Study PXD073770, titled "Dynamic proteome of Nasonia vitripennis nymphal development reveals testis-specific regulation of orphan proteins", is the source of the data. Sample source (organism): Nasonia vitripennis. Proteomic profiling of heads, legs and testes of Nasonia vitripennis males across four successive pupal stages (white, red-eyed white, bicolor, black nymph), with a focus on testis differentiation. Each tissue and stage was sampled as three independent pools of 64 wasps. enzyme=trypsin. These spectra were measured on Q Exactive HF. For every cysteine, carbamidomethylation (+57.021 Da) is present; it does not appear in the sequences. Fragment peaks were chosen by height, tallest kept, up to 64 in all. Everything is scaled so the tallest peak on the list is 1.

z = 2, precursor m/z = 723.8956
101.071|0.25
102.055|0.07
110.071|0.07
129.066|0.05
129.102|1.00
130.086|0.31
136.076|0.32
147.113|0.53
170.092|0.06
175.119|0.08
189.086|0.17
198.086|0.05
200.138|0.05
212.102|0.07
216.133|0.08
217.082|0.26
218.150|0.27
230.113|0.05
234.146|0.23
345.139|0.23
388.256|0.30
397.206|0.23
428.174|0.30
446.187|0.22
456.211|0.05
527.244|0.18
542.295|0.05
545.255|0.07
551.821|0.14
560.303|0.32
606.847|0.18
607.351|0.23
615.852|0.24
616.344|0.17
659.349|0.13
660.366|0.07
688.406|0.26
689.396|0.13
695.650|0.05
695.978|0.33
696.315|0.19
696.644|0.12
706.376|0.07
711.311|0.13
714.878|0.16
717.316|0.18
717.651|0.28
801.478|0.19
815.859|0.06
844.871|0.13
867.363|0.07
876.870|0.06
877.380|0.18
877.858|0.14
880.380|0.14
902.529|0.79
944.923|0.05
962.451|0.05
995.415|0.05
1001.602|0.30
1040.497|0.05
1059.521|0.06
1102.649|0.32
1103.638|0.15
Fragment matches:
y_1 147.113
y_2 218.150
y_4 388.256
y_6 560.303
y_7 688.406
y_8 801.478
y_9 902.529
y_10 1001.602
y_11 1102.649
y_11^2 551.821
y_12^2 615.852
b_2 217.082
b_3 345.139
b_4 446.187
b_5 545.255
b_10 1059.521
y_1-H2O 129.102
y_1-NH3 130.086
y_2-H2O 200.138
y_6-H2O 542.295
y_12-H2O^2 606.847
y_12-NH3^2 607.351
b_4-H2O 428.174
b_5-H2O 527.244
a_2 189.086
precursor-H2O^2 714.878
int(QT-H2O) 212.102
int(QT) 230.113
immonium Q 101.071
immonium E 102.055
Sequence: SEQTVTIKGDGIAK - 0.99
PTMs: none
Elemental formula: C61H107N17O23
Monoisotopic mass: 1445.7726 Da
Precursor mass error: +2.8 ppm
Share of listed intensity explained: 64%
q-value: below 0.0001
Organism: Nasonia vitripennis
Neutral mass: 1445.777 Da